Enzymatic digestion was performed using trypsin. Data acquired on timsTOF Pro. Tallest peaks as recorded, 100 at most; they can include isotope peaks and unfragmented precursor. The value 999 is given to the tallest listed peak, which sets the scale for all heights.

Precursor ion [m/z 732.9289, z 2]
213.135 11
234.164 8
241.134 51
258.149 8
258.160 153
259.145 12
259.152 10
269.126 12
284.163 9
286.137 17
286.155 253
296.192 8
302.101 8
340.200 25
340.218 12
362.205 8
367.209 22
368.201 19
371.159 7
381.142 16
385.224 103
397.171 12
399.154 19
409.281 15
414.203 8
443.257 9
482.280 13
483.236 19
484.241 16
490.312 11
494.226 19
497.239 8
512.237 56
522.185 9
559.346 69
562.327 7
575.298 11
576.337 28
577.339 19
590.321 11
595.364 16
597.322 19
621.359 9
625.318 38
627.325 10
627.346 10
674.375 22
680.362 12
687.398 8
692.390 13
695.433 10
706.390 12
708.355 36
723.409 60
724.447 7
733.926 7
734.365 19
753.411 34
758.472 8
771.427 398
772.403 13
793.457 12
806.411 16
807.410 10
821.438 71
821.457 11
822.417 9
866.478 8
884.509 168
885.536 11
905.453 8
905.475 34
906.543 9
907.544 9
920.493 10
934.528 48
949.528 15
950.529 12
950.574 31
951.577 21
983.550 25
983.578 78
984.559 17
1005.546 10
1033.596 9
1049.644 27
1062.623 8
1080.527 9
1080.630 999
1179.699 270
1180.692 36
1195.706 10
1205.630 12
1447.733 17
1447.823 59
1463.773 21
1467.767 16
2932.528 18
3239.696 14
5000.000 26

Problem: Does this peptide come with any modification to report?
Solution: No, none.

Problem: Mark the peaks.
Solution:
559.346,y5
674.375,y6 +D
771.427,y7 +P
884.509,y8 +L
983.578,y9 +V
1080.630,y10 +P
1179.699,y11 +V
286.155,b2 +WV
385.224,b3 +V
482.280,b4 +P
753.411,y7-H2O
1062.623,y10-H2O
367.209,b3-H2O
258.160,a2
302.101,DGE internal
399.154,PDGE internal
409.281,VPVL internal
512.237,PDGEL internal
625.318,PDGELI internal

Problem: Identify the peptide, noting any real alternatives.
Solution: WVVPVLPDGELIK [99%]